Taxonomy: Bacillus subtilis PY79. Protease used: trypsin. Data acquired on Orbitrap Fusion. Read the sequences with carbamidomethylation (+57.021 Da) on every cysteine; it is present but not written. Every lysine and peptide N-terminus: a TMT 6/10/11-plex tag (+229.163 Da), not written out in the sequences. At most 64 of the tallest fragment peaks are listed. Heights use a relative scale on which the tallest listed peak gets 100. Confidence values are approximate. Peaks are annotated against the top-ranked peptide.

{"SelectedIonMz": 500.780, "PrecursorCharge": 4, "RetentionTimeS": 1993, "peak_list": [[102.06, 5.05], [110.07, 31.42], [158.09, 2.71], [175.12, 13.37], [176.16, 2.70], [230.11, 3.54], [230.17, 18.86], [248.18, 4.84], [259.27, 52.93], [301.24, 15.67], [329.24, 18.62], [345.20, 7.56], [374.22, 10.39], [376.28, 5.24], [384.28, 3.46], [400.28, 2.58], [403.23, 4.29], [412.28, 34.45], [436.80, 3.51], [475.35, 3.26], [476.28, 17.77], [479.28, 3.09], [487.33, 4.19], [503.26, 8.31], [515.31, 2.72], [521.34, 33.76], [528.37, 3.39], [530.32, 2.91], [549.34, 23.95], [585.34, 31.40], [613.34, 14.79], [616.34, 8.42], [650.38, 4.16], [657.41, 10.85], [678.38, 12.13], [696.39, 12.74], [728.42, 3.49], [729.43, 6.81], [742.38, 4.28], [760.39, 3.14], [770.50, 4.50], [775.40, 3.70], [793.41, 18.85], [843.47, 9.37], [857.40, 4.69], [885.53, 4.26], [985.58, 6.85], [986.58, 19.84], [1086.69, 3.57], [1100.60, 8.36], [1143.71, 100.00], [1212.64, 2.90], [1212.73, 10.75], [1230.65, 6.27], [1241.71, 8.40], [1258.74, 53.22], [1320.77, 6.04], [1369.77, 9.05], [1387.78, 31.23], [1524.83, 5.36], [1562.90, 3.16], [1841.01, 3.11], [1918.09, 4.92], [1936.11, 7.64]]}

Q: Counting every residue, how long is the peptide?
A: Residue count: 13.

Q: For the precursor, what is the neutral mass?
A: 1999.091 Da; that is (m/z − 1.00728) times 4.

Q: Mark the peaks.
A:
102.06	immonium E
110.07	immonium H
158.09	y1-NH3
175.12	y1
230.17	whole tag
301.24	a1
329.24	b1
374.22	y3
412.28	b2-CH4SO
476.28	b2
503.26	y4
528.37	internal-GKL
530.32	internal-N[Deamidated]GK
549.34	b3-CH4SO
585.34	a3
613.34	b3
616.34	y5
678.38	b4-CH4SO
729.43	y6
742.38	b4
793.41	b5-CH4SO
857.40	b5
1086.69	y7
1143.71	y8
1241.71	y9-NH3
1258.74	y9
1320.77	b8-CH4SO
1369.77	y10-H2O
1387.78	y10
1524.83	y11
1562.90	b10-CH4SO

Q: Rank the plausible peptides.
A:
1) VM[Oxidation]HEN[Deamidated]GKLLEAQR (very strong, 99%)

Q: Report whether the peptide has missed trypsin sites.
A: missed=1; after K7.

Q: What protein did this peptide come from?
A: UvrABC system protein B (uvrB, P37954), residues 273 to 285.